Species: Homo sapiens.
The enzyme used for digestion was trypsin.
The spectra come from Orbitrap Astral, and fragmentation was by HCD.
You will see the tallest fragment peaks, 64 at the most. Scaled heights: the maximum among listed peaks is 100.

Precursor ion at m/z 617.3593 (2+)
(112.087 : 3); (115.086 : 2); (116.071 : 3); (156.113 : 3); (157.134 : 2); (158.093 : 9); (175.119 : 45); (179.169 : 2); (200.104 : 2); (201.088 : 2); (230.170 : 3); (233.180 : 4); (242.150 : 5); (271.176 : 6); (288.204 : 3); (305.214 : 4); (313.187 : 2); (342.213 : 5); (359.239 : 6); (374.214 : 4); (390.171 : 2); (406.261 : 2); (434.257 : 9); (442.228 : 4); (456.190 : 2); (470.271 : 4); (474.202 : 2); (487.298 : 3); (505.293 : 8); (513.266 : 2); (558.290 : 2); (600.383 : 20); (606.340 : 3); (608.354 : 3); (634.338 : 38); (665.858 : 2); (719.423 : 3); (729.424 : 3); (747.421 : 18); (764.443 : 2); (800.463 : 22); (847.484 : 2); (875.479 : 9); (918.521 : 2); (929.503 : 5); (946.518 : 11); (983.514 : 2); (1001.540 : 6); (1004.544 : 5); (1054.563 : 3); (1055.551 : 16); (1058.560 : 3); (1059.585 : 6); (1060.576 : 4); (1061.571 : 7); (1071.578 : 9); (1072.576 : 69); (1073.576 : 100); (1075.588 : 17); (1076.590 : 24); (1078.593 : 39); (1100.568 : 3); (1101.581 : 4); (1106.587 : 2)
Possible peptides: {"[TMTpro]-EEALQAIR": "moderate, 75%"}
Assigned peaks: 175.119 -> y1 | 634.338 -> b3 | 800.463 -> y7 | 600.383 -> y5 | 747.421 -> b4 | 946.518 -> b6 | 158.093 -> y1-NH3 | 875.479 -> b5 | 434.257 -> b1 | 271.176 -> y2-NH3 | 359.239 -> y3 | 342.213 -> y3-NH3 | 470.271 -> y4-NH3 | 305.214 -> tag ion | 442.228 -> EALQ internal | 288.204 -> y2 | 608.354 -> parent-H2O²⁺ | 606.340 -> a3 | 112.087 -> imm. R-NH3 | 487.298 -> y4 | 719.423 -> a4 | 313.187 -> ALQ internal | 406.261 -> a1 | 847.484 -> a5 | 918.521 -> a6